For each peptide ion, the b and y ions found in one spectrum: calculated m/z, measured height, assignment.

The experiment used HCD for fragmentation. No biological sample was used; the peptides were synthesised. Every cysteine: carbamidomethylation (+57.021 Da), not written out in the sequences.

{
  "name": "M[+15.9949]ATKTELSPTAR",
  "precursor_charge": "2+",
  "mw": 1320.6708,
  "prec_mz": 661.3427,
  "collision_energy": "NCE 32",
  "peaks": {"874.46": [999, "y8"], "773.42": [430, "y7"], "219.08": [420, "b2"], "531.29": [360, "y5"], "644.37": [330, "y6"], "1002.56": [270, "y9"], "444.26": [220, "y4"], "1103.61": [190, "y10"], "552.31": [180, "y10^2"], "501.78": [160, "y9^2"], "320.13": [150, "b3"], "175.12": [110, "y1"], "587.82": [70, "y11^2"], "549.27": [50, "b5"], "448.22": [40, "b4"], "678.31": [40, "b6"], "791.40": [30, "b7"], "878.43": [30, "b8"], "1174.64": [30, "y11"], "246.16": [20, "y2"]}
}

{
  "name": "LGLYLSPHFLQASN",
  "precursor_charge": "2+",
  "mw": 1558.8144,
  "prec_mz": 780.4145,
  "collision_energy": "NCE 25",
  "peaks": {"1000.48": [999, "y9"], "447.26": [639, "b4"], "1113.57": [619, "y10"], "220.09": [609, "y2"], "913.45": [609, "y8"], "284.20": [579, "b3"], "133.06": [420, "y1"], "1269.70": [390, "b11"], "560.34": [360, "b5"], "1340.74": [360, "b12"], "291.13": [350, "y3"], "1276.63": [330, "y11"], "670.87": [290, "b12^2"], "714.39": [270, "b13^2"], "1141.64": [250, "b10"], "635.35": [230, "b11^2"], "816.40": [220, "y7"], "638.82": [150, "y11^2"], "419.19": [140, "y4"], "647.38": [120, "b6"], "695.36": [100, "y12^2"], "1028.56": [100, "b9"], "171.11": [90, "b2"], "1427.77": [90, "b13"], "532.27": [40, "y5"], "679.34": [40, "y6"], "881.49": [40, "b8"], "723.87": [30, "y13^2"], "1446.74": [30, "y13"], "571.32": [20, "b10^2"], "1389.72": [20, "y12"]}
}

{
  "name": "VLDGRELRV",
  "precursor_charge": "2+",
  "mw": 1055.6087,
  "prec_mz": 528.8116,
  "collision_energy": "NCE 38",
  "peaks": {"479.28": [999, "y8^2"], "365.22": [310, "y6^2"], "670.35": [80, "b6"], "387.27": [70, "y3"], "470.27": [40, "b8^2"], "213.16": [30, "b2"], "516.31": [30, "y4"], "541.31": [30, "b5"], "783.44": [30, "b7"], "118.09": [20, "y1"], "422.74": [20, "y7^2"], "274.19": [10, "y2"], "328.19": [10, "b3"]}
}

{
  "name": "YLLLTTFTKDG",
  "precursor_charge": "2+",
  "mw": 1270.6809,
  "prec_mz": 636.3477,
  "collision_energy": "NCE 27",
  "peaks": {"277.15": [999, "b2"], "995.54": [639, "y9"], "769.37": [549, "y7"], "390.24": [500, "b3"], "882.46": [440, "y8"], "668.33": [200, "y6"], "319.16": [120, "y3"], "420.21": [120, "y4"], "567.28": [120, "y5"], "503.32": [70, "b4"], "1108.62": [60, "y10"], "191.07": [50, "y2"], "498.27": [30, "y9^2"], "598.83": [30, "b10^2"], "604.37": [30, "b5"], "953.53": [10, "b8"]}
}

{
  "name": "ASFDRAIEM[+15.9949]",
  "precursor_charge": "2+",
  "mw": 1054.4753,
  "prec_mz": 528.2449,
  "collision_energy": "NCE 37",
  "peaks": {"166.05": [999, "y1"], "577.27": [450, "b5"], "648.31": [430, "b6"], "890.44": [400, "b8"], "761.39": [350, "b7"], "750.35": [340, "y6"], "897.41": [320, "y7"], "159.08": [250, "b2"], "295.10": [150, "y2"], "984.45": [130, "y8"], "635.32": [100, "y5"], "324.66": [10, "b6^2"], "421.17": [10, "b4"]}
}

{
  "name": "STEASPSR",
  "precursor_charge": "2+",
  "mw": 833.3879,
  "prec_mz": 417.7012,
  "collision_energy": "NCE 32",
  "peaks": {"646.32": [999, "y6"], "517.27": [859, "y5"], "446.24": [470, "y4"], "359.20": [310, "y3"], "189.09": [220, "b2"], "175.12": [140, "y1"], "223.62": [50, "y4^2"], "262.15": [50, "y2"], "318.13": [40, "b3"], "747.36": [20, "y7"]}
}

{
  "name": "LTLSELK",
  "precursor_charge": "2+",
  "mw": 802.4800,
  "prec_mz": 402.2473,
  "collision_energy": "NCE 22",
  "peaks": {"589.36": [999, "y5"], "690.40": [559, "y6"], "215.14": [370, "b2"], "476.27": [200, "y4"], "260.20": [90, "y2"], "147.11": [20, "y1"], "295.18": [20, "y5^2"], "345.71": [20, "y6^2"], "389.24": [20, "y3"]}
}

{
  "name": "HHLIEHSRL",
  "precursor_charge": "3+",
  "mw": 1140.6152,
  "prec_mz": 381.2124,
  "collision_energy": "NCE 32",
  "peaks": {"275.13": [999, "b2"], "641.34": [849, "y5"], "512.29": [769, "y4"], "375.24": [669, "y3"], "754.42": [599, "y6"], "388.21": [470, "b3"], "251.15": [380, "b4^2"], "867.50": [260, "y7"], "256.65": [150, "y4^2"], "132.10": [90, "y1"], "502.79": [90, "y8^2"], "138.07": [70, "b2^2"]}
}

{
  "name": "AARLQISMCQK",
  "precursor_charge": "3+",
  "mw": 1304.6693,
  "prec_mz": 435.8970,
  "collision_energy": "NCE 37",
  "peaks": {"540.33": [999, "b5"], "435.20": [480, "y3"], "653.27": [450, "y5"], "299.18": [420, "b3"], "412.27": [270, "b4"], "566.24": [240, "y4"], "147.11": [230, "y1"], "143.08": [200, "b2"], "275.17": [190, "y2"], "653.41": [80, "b6"], "270.67": [70, "b5^2"], "766.36": [30, "y6"], "740.44": [20, "b7"], "150.09": [10, "b3^2"]}
}

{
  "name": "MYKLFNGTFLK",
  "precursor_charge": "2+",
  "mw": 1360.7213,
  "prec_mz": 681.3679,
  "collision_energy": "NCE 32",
  "peaks": {"939.53": [999, "y8"], "826.45": [949, "y7"], "1067.62": [559, "y9"], "147.11": [539, "y1"], "534.32": [460, "y9^2"], "536.29": [290, "b4"], "679.38": [280, "y6"], "260.20": [240, "y2"], "295.11": [220, "b2"], "407.27": [180, "y3"], "615.85": [170, "y10^2"], "565.33": [130, "y5"], "508.31": [110, "y4"], "955.47": [90, "b8"]}
}

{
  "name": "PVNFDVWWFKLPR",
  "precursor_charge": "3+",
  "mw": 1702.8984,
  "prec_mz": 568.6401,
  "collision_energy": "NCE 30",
  "peaks": {"754.40": [999, "y11^2"], "846.50": [490, "y6"], "660.42": [420, "y5"], "803.93": [320, "y12^2"], "197.13": [310, "b2"], "513.35": [300, "y4"], "385.26": [280, "y3"], "1032.58": [260, "y7"], "272.17": [240, "y2"], "697.37": [190, "y10^2"], "311.17": [170, "b3"], "623.84": [160, "y9^2"], "573.27": [150, "b5"], "1246.67": [130, "y9"], "672.34": [120, "b6"], "566.33": [110, "y8^2"], "423.75": [90, "y6^2"], "516.79": [90, "y7^2"], "858.41": [90, "b7"], "330.71": [70, "y5^2"], "175.12": [40, "y1"]}
}

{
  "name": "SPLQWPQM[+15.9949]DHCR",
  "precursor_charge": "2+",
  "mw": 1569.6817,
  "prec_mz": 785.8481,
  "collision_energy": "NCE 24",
  "peaks": {"959.38": [999, "y7"], "612.31": [360, "b5"], "1145.46": [360, "y8"], "426.23": [320, "b4"], "693.81": [200, "y10^2"], "472.21": [90, "y3"], "573.23": [90, "y8^2"], "637.26": [90, "y9^2"], "742.33": [90, "y11^2"], "298.18": [80, "b3"], "335.15": [60, "y2"], "1099.49": [40, "b9"], "1273.52": [40, "y9"], "587.24": [30, "y4"]}
}